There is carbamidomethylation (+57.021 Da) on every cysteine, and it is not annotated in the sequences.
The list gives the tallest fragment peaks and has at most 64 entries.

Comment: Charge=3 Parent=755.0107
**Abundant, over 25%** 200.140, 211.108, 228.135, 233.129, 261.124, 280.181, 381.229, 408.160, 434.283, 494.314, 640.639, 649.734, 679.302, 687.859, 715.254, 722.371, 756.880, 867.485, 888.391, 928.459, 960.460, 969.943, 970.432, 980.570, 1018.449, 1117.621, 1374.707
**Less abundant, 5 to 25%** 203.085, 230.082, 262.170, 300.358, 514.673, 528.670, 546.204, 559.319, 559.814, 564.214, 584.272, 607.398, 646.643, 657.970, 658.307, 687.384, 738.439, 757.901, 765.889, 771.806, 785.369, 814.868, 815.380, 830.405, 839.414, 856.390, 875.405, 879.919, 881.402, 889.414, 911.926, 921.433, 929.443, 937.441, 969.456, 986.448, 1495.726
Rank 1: INPYM[+15.9949]SS[+79.9663]PCHIEMILTEK[+4.0251] - 98%
Modified residues: oxidation on M5, phosphorylation on S7 and a SILAC label on K18; Chemical formula: C94H148[2H]4N23O33PS3; Mass error: +1.3 ppm; Cleavages seen: 12 of 17; Source protein: Large ribosomal subunit protein uL22 (RPL17, P18621); Species: Homo sapiens; Residues the ladder does not order: I1-N2, P3-Y4, S6-S7, P8-C9, E17-K18
Explained peaks: 200.140 = a2; 211.108 = b2-NH3; 228.135 = b2; 233.129 = int(PY-CO); 261.124 = int(PY); 262.170 = y2-H2O; 280.181 = y2; 381.229 = y3; 408.160 = int(PYM[+15.9949]); 494.314 = y4; 559.319 = y9^2; 607.398 = y5; 679.302 = y16^3; 687.859 = y11^2; 722.371 = y12-H3PO4^2; 738.439 = y6; 765.889 = y13-H3PO4^2; 814.868 = y13^2; 856.390 = y14-CH4SO^2; 867.485 = y7; 888.391 = y14^2; 969.456 = y16-H3PO4^2; 980.570 = y8; 986.448 = y16-CH4SO^2; 1018.449 = y16^2; 1117.621 = y9; 1374.707 = y11

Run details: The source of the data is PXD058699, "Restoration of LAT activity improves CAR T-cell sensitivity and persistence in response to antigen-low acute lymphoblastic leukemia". Species sampled: Homo sapiens. Conditions of this sample: strain: Jurkat (CD22BBz CAR clone) co-incubated with NALM6; material: cells; time: 15 min co-incubation; extract: phosphopeptides (TiO2 and Fe-NTA enrichment); fraction: high pH fraction 11. Protein digestion was performed with trypsin. Data were collected with HCD fragmentation on Q Exactive HF-X.